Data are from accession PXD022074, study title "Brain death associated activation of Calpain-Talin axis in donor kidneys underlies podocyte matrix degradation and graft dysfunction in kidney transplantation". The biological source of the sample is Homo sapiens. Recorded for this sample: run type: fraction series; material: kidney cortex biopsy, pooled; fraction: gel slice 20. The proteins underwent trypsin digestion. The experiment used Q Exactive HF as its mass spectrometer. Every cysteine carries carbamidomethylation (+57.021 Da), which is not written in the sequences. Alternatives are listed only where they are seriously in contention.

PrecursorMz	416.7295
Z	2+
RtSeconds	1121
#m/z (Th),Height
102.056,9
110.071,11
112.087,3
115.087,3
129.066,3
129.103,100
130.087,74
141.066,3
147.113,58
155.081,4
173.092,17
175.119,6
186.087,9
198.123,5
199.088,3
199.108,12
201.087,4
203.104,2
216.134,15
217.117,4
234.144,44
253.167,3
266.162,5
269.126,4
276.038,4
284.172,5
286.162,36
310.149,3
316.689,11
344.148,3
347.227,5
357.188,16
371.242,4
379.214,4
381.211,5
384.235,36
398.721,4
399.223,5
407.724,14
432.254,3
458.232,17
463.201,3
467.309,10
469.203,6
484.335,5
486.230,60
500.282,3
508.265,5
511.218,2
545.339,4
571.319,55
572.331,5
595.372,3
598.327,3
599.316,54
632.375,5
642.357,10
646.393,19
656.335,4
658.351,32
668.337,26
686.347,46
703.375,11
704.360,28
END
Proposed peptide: AEREISK
Confidence in the match: firm, 99%
Molecular formula: C34H61N11O13
Backbone bonds with an ion: 6 of 6
Residues the ladder does not order: none
Labelled peaks: 147.113 y1, 234.144 y2, 347.227 y3, 632.375 y5, 316.689 y5²⁺, 381.211 y6²⁺, 201.087 b2, 357.188 b3, 486.230 b4, 599.316 b5, 686.347 b6, 129.103 y1-H2O, 130.087 y1-NH3, 216.134 y2-H2O, 217.117 y2-NH3, 469.203 b4-NH3, 668.337 b6-H2O, 173.092 a2, 571.319 a5, 658.351 a6, 407.724 p-H2O²⁺, 102.056 Imm-E, 112.087 Imm-R-NH3